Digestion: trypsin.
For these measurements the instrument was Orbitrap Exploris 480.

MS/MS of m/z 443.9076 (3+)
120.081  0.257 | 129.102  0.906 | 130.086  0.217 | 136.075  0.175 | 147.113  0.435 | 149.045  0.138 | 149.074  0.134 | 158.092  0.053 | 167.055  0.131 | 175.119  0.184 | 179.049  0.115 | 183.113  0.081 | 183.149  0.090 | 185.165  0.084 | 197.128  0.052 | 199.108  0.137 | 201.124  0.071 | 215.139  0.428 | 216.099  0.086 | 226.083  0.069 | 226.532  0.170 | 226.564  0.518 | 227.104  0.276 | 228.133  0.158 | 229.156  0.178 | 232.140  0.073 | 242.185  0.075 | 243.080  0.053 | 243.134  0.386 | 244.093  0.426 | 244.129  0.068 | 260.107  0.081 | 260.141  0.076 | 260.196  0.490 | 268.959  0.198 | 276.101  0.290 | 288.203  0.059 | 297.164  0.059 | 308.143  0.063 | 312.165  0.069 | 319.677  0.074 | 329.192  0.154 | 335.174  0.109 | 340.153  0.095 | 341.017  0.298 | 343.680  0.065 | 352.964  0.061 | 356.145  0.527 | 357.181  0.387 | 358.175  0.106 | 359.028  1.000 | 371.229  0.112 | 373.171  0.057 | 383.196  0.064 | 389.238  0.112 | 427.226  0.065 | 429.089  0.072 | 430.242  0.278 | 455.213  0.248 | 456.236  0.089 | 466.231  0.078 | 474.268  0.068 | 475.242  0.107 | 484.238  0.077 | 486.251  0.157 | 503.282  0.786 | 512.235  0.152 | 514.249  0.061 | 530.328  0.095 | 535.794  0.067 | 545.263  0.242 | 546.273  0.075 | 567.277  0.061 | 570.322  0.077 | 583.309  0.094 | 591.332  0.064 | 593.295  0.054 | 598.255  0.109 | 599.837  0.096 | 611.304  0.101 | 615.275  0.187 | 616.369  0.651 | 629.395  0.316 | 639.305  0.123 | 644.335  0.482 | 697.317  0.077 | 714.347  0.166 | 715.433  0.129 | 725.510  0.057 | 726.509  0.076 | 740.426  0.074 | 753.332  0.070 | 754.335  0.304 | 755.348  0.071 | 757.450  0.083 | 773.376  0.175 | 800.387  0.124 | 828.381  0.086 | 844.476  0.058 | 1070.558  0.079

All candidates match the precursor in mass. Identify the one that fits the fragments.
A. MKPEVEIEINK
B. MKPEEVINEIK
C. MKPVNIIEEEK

Choice B, MKPEEVINEIK. Matched b and y ions: 9 for A, 13 for B and 5 for C.

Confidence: 99%
What each peak is: 147.113 y1; 260.196 y2; 389.238 y3; 503.282 y4; 616.369 y5; 715.433 y6; 844.476 y7; 535.794 y9++; 599.837 y10++; 260.141 b2; 615.275 b5; 308.143 b5++; 714.347 b6; 129.102 y1-H2O; 130.086 y1-NH3; 242.185 y2-H2O; 371.229 y3-H2O; 486.251 y4-NH3; 598.255 b5-NH3; 697.317 b6-NH3; 356.145 internal PEE; 455.213 internal PEEV; 484.238 internal KPEE